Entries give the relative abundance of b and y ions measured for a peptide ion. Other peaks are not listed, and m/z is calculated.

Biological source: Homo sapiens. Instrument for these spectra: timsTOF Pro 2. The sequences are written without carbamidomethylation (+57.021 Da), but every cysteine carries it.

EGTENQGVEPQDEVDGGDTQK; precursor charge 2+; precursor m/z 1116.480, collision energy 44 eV
376.219 901 y3
815.353 741 b8
819.384 397 y8
944.396 520 b9
948.427 999 y9
1284.534 149 b12
1417.608 360 y13

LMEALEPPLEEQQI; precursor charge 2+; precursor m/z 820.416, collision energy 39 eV
374.174 378 b3
388.219 375 y3
445.212 486 b4
517.262 201 y4
558.296 302 b5
687.338 833 b6
784.391 416 b7
856.441 544 y7
881.444 357 b8
953.494 999 y8
994.528 270 b9
1252.613 291 b11
1266.658 468 y11

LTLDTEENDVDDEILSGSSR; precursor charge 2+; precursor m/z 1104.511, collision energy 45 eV
349.183 999 y3
406.204 733 y4
443.250 546 b4
493.237 819 y5
606.321 676 y6
673.340 905 b6
848.447 963 y8
916.426 733 b8
963.474 532 y9
1031.453 446 b9
1078.501 518 y10
1130.521 410 b10
1292.596 582 y12
1406.639 302 y13

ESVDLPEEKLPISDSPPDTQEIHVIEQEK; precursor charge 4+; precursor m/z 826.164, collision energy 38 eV
217.082 303 b2
431.177 999 b4
498.280 739 y8++
514.251 548 b9++
533.257 374 y4
544.261 602 b5
562.801 397 y9++
619.319 297 b11++
646.341 331 y5
677.354 417 y11++
745.409 205 y6
770.357 717 b7
783.394 440 y13++
831.920 477 y14++
875.436 248 y15++
882.468 163 y7
899.399 180 b8
932.950 402 y16++
976.466 280 y17++
995.552 400 y8
1033.008 337 y18++
1081.534 322 y19++
1124.595 205 y9
1202.124 300 y21++
1252.653 174 y10

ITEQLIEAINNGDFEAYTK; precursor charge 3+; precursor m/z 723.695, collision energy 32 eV
472.240 999 b4
482.261 232 y4
522.735 80 y9++
579.757 372 y10++
585.324 619 b5
636.299 657 y11++
671.817 562 y12++
698.408 441 b6
758.372 410 y6
827.451 463 b7
898.488 311 b8
930.420 376 y8
1011.572 327 b9
1028.497 448 y18++
1044.463 441 y9
1158.506 350 y10

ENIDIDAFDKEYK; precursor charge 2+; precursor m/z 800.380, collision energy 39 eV
244.093 473 b2
310.176 483 y2
357.177 441 b3
439.219 558 y3
472.204 999 b4
567.314 104 y4
585.288 450 b5
682.341 258 y5
829.409 480 y6
900.446 251 y7
1015.473 522 y8
1128.557 382 y9
1243.584 189 y10
1290.585 382 b11

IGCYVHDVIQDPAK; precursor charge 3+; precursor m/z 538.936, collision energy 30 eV
315.203 518 y3
331.143 153 b3
430.230 144 y4
511.767 196 y9++
558.288 162 y5
561.301 256 y10++
593.275 26 b5
642.833 179 y11++
671.372 164 y6
722.848 167 y12++
751.359 999 y13++
770.441 193 y7
845.361 60 b7
885.468 88 y8
944.429 95 b8
1022.527 113 y9
1121.595 125 y10
1284.658 91 y11

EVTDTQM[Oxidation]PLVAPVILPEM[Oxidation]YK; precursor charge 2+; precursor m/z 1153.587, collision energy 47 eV
546.241 160 b5
683.307 457 y5
796.391 440 y6
821.335 320 b7
1130.540 999 b10
1176.633 668 y10
1201.577 200 b11

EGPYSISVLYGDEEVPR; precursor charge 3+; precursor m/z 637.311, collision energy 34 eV
272.172 219 y2
371.240 194 y3
401.190 164 y7++
482.722 170 y8++
500.283 244 y4
534.219 168 b5
539.264 243 y9++
629.325 148 y5
647.304 171 b6
734.336 212 b7
744.352 351 y6
801.374 999 y7
833.404 384 b8
862.430 138 y15++
946.488 82 b9
964.437 663 y8
1077.521 173 y9
1176.589 122 y10

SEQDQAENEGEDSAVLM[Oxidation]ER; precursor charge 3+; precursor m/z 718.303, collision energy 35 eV
304.162 226 y2
451.197 314 y3
460.167 316 b4
564.281 999 y4
588.226 391 b5
659.263 211 b6
663.349 372 y5
683.301 348 y12++
734.387 319 y6
783.341 372 y14++
788.306 173 b7
821.419 253 y7
902.349 107 b8
936.445 185 y8
1031.391 403 b9
1065.488 241 y9
1088.413 333 b10
1122.510 231 y10
1365.595 399 y12
1490.551 204 b14